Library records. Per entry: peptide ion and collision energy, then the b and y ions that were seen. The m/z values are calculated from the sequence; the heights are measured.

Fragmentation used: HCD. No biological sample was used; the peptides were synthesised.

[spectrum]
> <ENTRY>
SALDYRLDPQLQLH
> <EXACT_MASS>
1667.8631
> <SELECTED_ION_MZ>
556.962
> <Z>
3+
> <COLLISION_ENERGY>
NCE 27
156.077 (19) [y1+]
159.076 (35) [b2+]
255.655 (1) [y4++]
269.161 (8) [y2+]
272.160 (6) [b3+]
353.680 (1) [b6++]
368.211 (21) [y6++]
387.187 (3) [b4+]
397.219 (4) [y3+]
425.725 (1) [y7++]
467.735 (2) [b8++]
510.303 (9) [y4+]
516.261 (1) [b9++]
550.251 (1) [b5+]
560.317 (3) [y9++]
636.833 (1) [b11++]
638.362 (2) [y5+]
641.849 (44) [y10++]
699.362 (66) [y11++]
706.352 (1) [b6+]
735.415 (21) [y6+]
755.904 (100) [y12++]
757.404 (1) [b13++]
791.423 (8) [y13++]
819.436 (1) [b7+]
850.442 (1) [y7+]
934.463 (9) [b8+]
963.526 (1) [y8+]
1159.574 (1) [b10+]

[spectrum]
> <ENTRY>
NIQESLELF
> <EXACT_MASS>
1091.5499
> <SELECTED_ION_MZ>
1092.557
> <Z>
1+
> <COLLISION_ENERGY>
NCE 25
228.134 (12) [b2+]
356.193 (30) [b3+]
485.235 (52) [b4+]
572.267 (32) [b5+]
608.329 (3) [y5+]
685.352 (32) [b6+]
737.372 (7) [y6+]
814.394 (100) [b7+]
865.430 (10) [y7+]
927.478 (44) [b8+]

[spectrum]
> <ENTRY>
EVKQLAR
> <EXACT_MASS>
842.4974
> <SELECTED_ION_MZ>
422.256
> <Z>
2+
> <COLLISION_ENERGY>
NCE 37
175.119 (100) [y1+]
246.156 (14) [y2+]
308.200 (3) [y5++]
359.240 (33) [y3+]
487.299 (61) [y4+]
615.394 (45) [y5+]

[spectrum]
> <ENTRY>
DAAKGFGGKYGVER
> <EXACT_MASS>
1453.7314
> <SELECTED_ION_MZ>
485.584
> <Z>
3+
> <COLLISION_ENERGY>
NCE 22
175.119 (16) [y1+]
187.071 (40) [b2+]
258.108 (13) [b3+]
304.162 (5) [y2+]
312.161 (51) [y5++]
376.208 (7) [y6++]
386.203 (4) [b4+]
403.230 (7) [y3+]
404.719 (5) [y7++]
416.719 (27) [b9++]
433.230 (14) [y8++]
443.225 (5) [b5+]
460.251 (87) [y4+]
498.251 (50) [b10++]
506.764 (9) [y9++]
526.762 (6) [b11++]
535.275 (100) [y10++]
590.293 (8) [b6+]
599.322 (52) [y11++]
623.315 (76) [y5+]
634.841 (65) [y12++]
640.817 (8) [b13++]
704.336 (15) [b8+]
832.431 (17) [b9+]

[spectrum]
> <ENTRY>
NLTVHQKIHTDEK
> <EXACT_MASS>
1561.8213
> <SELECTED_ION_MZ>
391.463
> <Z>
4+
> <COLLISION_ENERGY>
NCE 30
147.113 (61) [y1+]
228.134 (6) [b2+]
246.619 (6) [y4++]
276.155 (96) [y2+]
315.148 (9) [y5++]
371.690 (5) [y6++]
379.200 (73) [y9+++]
391.182 (21) [y3+]
391.556 (5) [b10+++]
412.223 (47) [y10+++]
445.905 (48) [y11+++]
492.230 (46) [y4+]
499.767 (13) [y8++]
568.296 (100) [y9++]
617.831 (6) [y10++]
629.289 (32) [y5+]
668.354 (6) [y11++]
742.373 (16) [y6+]
870.468 (14) [y7+]
998.527 (5) [y8+]

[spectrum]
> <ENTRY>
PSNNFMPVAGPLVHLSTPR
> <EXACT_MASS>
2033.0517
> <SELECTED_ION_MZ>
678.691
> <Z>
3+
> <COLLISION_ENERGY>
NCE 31
175.119 (7) [y1+]
185.092 (16) [b2+]
272.172 (6) [y2+]
299.135 (7) [b3+]
355.701 (20) [y6++]
373.219 (3) [y3+]
405.235 (6) [y7++]
413.178 (14) [b4+]
460.251 (18) [y4+]
510.303 (20) [y9++]
538.814 (17) [y10++]
560.246 (18) [b5+]
573.336 (21) [y5+]
574.333 (33) [y11++]
623.867 (7) [y12++]
672.393 (100) [y13++]
691.287 (15) [b6+]
710.394 (37) [y6+]
731.369 (4) [b14++]
737.914 (27) [y14++]
809.463 (13) [y7+]
811.448 (6) [y15++]
868.469 (4) [y16++]
887.408 (5) [b8+]
922.547 (3) [y8+]
925.491 (7) [y17++]
969.007 (4) [y18++]
1015.467 (6) [b10+]
1019.600 (14) [y9+]
1076.621 (15) [y10+]
1147.658 (16) [y11+]
1343.779 (12) [y13+]

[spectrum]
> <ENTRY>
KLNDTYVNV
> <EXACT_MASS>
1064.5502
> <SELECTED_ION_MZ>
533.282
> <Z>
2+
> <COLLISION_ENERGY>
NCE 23
118.086 (23) [y1+]
232.129 (63) [y2+]
242.186 (2) [b2+]
331.198 (7) [y3+]
368.187 (5) [b6++]
417.721 (8) [b7++]
471.256 (4) [b4+]
474.743 (3) [b8++]
572.304 (10) [b5+]
735.367 (86) [b6+]
834.436 (100) [b7+]
948.479 (43) [b8+]

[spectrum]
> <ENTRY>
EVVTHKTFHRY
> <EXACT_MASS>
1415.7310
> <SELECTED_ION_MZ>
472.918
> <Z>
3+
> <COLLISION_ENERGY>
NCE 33
182.081 (1) [y1+]
229.118 (13) [b2+]
238.124 (7) [y3++]
311.658 (5) [y4++]
338.182 (29) [y2+]
362.182 (5) [y5++]
426.230 (20) [y6++]
475.241 (40) [y3+]
494.759 (92) [y7++]
545.283 (97) [y8++]
594.817 (67) [y9++]
618.336 (6) [b10++]
622.310 (41) [y4+]
644.352 (8) [y10++]
723.357 (100) [y5+]
851.452 (86) [y6+]
988.511 (9) [y7+]
1089.559 (2) [y8+]

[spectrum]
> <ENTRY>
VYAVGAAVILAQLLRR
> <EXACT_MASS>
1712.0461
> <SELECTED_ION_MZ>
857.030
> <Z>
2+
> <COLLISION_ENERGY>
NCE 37
175.119 (57) [y1+]
263.139 (100) [b2+]
334.176 (91) [b3+]
576.882 (11) [y10++]
632.340 (14) [b7+]
640.912 (15) [y12++]
690.446 (13) [y13++]
725.964 (25) [y14++]
807.496 (14) [y15++]
869.568 (10) [y7+]
982.652 (13) [y8+]
1081.720 (19) [y9+]
1152.758 (16) [y10+]
1223.795 (13) [y11+]
1280.816 (34) [y12+]

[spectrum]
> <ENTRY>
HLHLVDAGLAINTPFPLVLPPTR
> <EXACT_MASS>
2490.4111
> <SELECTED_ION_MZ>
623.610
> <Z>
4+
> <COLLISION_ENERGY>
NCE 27
175.119 (1) [y1+]
235.640 (13) [y4++]
251.150 (4) [b2+]
292.182 (4) [y5++]
300.684 (2) [b5++]
358.198 (5) [b6++]
373.219 (5) [y3+]
380.889 (1) [b11+++]
388.209 (2) [b3+]
393.716 (4) [b7++]
418.903 (1) [b12+++]
422.227 (20) [b8++]
446.784 (49) [y8++]
452.586 (10) [b13+++]
470.272 (100) [y4+]
478.769 (28) [b9++]
484.937 (1) [b14+++]
501.293 (3) [b4+]
514.288 (53) [b10++]
520.319 (2) [y9++]
533.960 (2) [b15+++]
566.310 (3) [b16+++]
568.845 (11) [y10++]
570.830 (14) [b11++]
583.356 (37) [y5+]
600.362 (4) [b5+]
619.369 (5) [y11++]
627.851 (17) [b12++]
678.375 (33) [b13++]
682.425 (30) [y6+]
715.389 (3) [b6+]
726.902 (4) [b14++]
768.451 (1) [y14++]
786.426 (7) [b7+]
795.509 (9) [y7+]
800.436 (23) [b15++]
843.447 (13) [b8+]
848.962 (2) [b16++]
892.561 (49) [y8+]
905.504 (11) [b17++]
946.536 (9) [y18++]
955.038 (7) [b18++]
956.531 (10) [b9+]
1011.580 (1) [b19++]
1027.568 (16) [b10+]
1039.630 (5) [y9+]
1136.683 (13) [y10+]
1140.652 (7) [b11+]
1237.730 (1) [y11+]
1254.695 (2) [b12+]
1355.743 (2) [b13+]
1599.864 (1) [b15+]

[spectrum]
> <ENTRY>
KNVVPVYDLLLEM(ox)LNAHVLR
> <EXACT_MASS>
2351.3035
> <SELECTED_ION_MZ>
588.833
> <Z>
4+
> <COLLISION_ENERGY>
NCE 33
175.119 (17) [y1+]
269.671 (8) [b5++]
288.203 (20) [y2+]
355.209 (4) [y6++]
387.271 (10) [y3+]
404.557 (6) [y10+++]
411.751 (5) [y7++]
441.282 (67) [b4+]
458.250 (5) [b8++]
485.269 (26) [y8++]
514.792 (5) [b9++]
518.289 (8) [y13+++]
524.330 (25) [y4+]
538.335 (14) [b5+]
549.790 (46) [y9++]
595.367 (23) [y5+]
606.332 (100) [y10++]
637.403 (75) [b6+]
662.874 (46) [y11++]
709.410 (39) [y6+]
719.416 (12) [y12++]
776.929 (13) [y13++]
800.466 (7) [b7+]
822.494 (27) [y7+]
858.461 (8) [y14++]
915.493 (68) [b8+]
969.530 (17) [y8+]
1028.578 (29) [b9+]
1098.572 (14) [y9+]
1141.662 (7) [b10+]
1211.656 (7) [y10+]

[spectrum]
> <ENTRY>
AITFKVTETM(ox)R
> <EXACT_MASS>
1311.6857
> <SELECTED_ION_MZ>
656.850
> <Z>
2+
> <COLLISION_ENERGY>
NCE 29
175.119 (17) [y1+]
185.128 (54) [b2+]
286.176 (57) [b3+]
423.202 (11) [y3+]
433.245 (5) [b4+]
440.731 (34) [y7++]
514.266 (29) [y8++]
552.245 (14) [y4+]
561.340 (6) [b5+]
564.790 (91) [y9++]
621.332 (13) [y10++]
653.292 (91) [y5+]
660.408 (33) [b6+]
752.361 (100) [y6+]
761.456 (5) [b7+]
880.456 (57) [y7+]
1027.524 (27) [y8+]
1128.572 (31) [y9+]

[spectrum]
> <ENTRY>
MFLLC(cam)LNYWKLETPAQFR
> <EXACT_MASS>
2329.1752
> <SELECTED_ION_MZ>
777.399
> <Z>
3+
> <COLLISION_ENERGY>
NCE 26
175.119 (3) [y1+]
279.116 (68) [b2+]
309.672 (9) [y5++]
322.187 (1) [y2+]
360.195 (6) [y6++]
392.200 (49) [b3+]
450.246 (1) [y3+]
505.284 (7) [b4+]
521.283 (2) [y4+]
545.306 (11) [y9++]
618.336 (37) [y5+]
638.346 (6) [y10++]
665.315 (5) [b5+]
685.343 (6) [b10++]
719.383 (29) [y6+]
719.878 (7) [y11++]
741.885 (4) [b11++]
776.899 (55) [y12++]
778.399 (3) [b6+]
806.407 (4) [b12++]
833.441 (22) [y13++]
848.426 (18) [y7+]
856.931 (4) [b13++]
892.442 (3) [b7+]
905.457 (5) [b14++]
913.456 (96) [y14++]
961.510 (21) [y8+]
969.998 (90) [y15++]
1026.540 (100) [y16++]
1055.505 (4) [b8+]
1089.605 (6) [y9+]
1100.075 (22) [y17++]
1241.585 (3) [b9+]
1275.684 (3) [y10+]

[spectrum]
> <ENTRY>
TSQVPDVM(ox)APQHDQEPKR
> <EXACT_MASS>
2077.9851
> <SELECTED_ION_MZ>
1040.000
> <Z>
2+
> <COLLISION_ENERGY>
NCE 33
175.119 (22) [y1+]
189.087 (3) [b2+]
317.146 (49) [b3+]
400.267 (35) [y3+]
416.214 (25) [b4+]
529.309 (7) [y4+]
567.786 (11) [y9++]
603.305 (10) [y10++]
628.294 (4) [b6+]
657.368 (41) [y5+]
676.822 (8) [y11++]
726.357 (29) [y12++]
727.362 (5) [b7+]
772.395 (16) [y6+]
832.396 (100) [y14++]
874.398 (3) [b8+]
881.931 (14) [y15++]
909.454 (21) [y7+]
1037.512 (6) [y8+]
1134.565 (90) [y9+]
1170.546 (3) [b11+]
1205.602 (39) [y10+]
1352.638 (17) [y11+]
1422.632 (3) [b13+]
1451.706 (8) [y12+]
1566.733 (3) [y13+]
1663.786 (59) [y14+]